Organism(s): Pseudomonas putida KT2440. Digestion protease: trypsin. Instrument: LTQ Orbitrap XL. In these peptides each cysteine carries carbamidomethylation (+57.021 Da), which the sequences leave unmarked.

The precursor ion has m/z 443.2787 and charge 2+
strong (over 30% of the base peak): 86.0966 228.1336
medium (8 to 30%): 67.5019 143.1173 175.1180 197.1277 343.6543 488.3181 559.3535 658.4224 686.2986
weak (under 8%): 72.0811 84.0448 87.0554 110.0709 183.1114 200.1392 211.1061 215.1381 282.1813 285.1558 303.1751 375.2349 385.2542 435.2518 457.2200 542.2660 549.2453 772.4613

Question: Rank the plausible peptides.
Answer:
1) LNVALSLR [good]
2) INVALSLR [speculative]
The I/L forms fit the peaks equally well.

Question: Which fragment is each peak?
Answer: imm(V) 72.0811; imm(L/I) 86.0966; imm(N) 87.0554; y1 175.1180; a2 200.1392; b2-NH3 211.1061; b2 228.1336; int(NVA) 285.1558; y3 375.2349; y4 488.3181; y5 559.3535; y6 658.4224; y7 772.4613

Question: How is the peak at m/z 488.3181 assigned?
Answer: The peak at m/z 488.3181 is assigned to y4, which represents the last 4 residues (LSLR), charge 1+.

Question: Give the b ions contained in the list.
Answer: b2.

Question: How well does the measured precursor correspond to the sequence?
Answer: The theoretical value, m/z 443.2795, yields a relative error of -1.7 ppm.

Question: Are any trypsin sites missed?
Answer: No missed cleavages.